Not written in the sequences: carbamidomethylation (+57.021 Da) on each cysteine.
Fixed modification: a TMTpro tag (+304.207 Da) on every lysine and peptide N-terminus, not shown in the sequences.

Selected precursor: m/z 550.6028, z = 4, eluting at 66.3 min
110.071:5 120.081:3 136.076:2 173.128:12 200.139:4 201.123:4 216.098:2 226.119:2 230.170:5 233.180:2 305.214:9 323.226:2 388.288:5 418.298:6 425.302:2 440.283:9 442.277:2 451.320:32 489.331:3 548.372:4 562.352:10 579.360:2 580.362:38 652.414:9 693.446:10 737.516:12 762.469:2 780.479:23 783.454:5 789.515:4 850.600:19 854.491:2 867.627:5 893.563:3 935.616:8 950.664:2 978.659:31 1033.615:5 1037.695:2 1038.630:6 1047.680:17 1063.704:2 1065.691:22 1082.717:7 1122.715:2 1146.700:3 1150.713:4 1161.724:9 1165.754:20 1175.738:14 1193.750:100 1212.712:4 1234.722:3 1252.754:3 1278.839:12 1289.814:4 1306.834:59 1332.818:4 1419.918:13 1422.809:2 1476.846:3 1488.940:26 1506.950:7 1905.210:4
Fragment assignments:
173.128  internal LS-CO
201.123  internal LS
216.098  internal QS
305.214  cleaved tag
451.320  y1
562.352  y2-H2O
580.362  y2
693.446  y3
737.516  b1
762.469  y4-H2O
780.479  y4
850.600  b2
893.563  y5
950.664  a3
978.659  b3
1037.695  a4
1047.680  b4-H2O
1065.691  b4
1165.754  a5
1175.738  b5-H2O
1193.750  b5
1278.839  a6
1289.814  b6-NH3
1306.834  b6
1419.918  b7
1488.940  b8-H2O
1506.950  b8
Likeliest peptide: KLQSQLLSIEK
Reliability: 70%
Other contenders: KLQSQLLSLEK [25%]
These differ only by I and L, which have the same mass.
Measured neutral mass: 2198.382 Da

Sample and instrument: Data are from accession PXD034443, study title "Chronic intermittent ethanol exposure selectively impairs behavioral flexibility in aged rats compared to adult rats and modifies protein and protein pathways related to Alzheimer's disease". Organism of origin: Rattus norvegicus. Sample details: material: hippocampus; time: young adult (8 weeks old at start); tmt mix: ethanol gavage and water gavage rats; fraction: 19. For digestion, trypsin was used. The instrument in this experiment was Q Exactive HF.